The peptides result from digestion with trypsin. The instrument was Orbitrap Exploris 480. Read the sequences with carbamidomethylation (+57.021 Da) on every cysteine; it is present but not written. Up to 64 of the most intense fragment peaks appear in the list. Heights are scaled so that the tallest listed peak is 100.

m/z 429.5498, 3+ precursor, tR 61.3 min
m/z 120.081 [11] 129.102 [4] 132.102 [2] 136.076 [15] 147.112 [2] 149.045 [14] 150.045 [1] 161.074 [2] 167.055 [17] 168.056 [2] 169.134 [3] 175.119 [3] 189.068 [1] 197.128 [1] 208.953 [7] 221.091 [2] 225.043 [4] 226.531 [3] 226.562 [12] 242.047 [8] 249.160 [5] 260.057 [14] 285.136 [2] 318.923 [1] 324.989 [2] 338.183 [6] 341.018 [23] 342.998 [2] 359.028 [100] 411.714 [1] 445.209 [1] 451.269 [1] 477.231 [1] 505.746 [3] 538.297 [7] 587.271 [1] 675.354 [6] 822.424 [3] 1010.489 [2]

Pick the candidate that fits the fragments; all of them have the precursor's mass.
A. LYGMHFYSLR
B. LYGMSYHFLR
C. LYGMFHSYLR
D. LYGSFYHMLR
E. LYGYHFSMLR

Best fit: C
Compare the matched b and y ions: 8 for A, 7 for B, 11 for C, 5 for D and 5 for E.

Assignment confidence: 0.99
Assignments: 120.08 (immonium F) | 136.08 (immonium Y) | 175.12 (y(1)+) | 249.16 (a(2)+) | 338.18 (y(5)++) | 411.71 (y(6)++) | 451.27 (y(3)+) | 477.23 (y(7)++) | 505.75 (y(8)++) | 538.30 (y(4)+) | 587.27 (y(9)++) | 675.35 (y(5)+) | 822.42 (y(6)+) | 1010.49 (y(8)+)